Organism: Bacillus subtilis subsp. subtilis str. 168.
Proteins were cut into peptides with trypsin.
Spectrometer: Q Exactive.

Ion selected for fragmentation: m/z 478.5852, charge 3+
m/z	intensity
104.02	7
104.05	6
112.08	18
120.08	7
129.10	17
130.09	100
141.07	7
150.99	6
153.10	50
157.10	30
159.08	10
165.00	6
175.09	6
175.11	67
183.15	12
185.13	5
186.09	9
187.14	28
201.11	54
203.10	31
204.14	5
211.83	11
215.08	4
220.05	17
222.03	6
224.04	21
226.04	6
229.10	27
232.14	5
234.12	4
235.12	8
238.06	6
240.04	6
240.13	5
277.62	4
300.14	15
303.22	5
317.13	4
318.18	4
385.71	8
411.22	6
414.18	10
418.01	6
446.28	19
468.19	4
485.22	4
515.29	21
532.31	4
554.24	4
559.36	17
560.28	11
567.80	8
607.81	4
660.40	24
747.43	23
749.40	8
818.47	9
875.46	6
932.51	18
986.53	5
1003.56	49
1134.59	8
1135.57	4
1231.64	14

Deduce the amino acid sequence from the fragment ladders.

Converting the precursor at m/z 478.5852 (3+) to neutral mass gives 1432.734 Da.

y ions in order from the C-terminus, measured from water plus a proton (19.018):
y2 303.22: +284.20 = a gap (could be K + R, in either order)
y3 446.28: +143.06 = E(+14.02)
y4 559.36: +113.08 = L/I
y5 660.40: +101.04 = T
y6 747.43: +87.03 = S
y7 818.47: +71.04 = A
y8 932.51: +114.04 = N
y9 1003.56: +71.05 = A
y10 1134.59: +131.03 = M
y11 1231.64: +97.05 = P
Delta mass, final y ion to intact peptide (MH+): 202.10 = perhaps T + T

Together the steps give [gap 202.10]PMANASTLE[Methyl][gap 284.20], with each open stretch written as its mass. Leu and Ile weigh the same, so both are written L.

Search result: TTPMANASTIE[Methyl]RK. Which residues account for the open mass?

TT weighs 202.095, for the gap of 202.10.
RK weighs 284.196, for the gap of 284.20.
The peptide's calculated mass is 1432.734 Da.

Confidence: probable
Ions assigned: 130.09 (y1-NH3), 175.11 (a2), 201.11 (PM-CO internal), 1003.56 (y9), 203.10 (b2), 229.10 (PM internal), 660.40 (y5), 747.43 (y6), 446.28 (y3), 932.51 (y8), 559.36 (y4), 129.10 (y1-H2O), 300.14 (PMA internal), 1231.64 (y11), 414.18 (PMAN internal), 159.08 (AS internal), 818.47 (y7), 186.09 (AN internal), 1134.59 (y10), 567.80 (y10²⁺), 141.07 (AS-H2O internal), 104.05 (imm(M)), 411.22 (y11³⁺), 986.53 (y9-NH3), 303.22 (y2), 485.22 (PMANA internal), 607.81 (y11-NH3²⁺), 317.13 (MAN internal)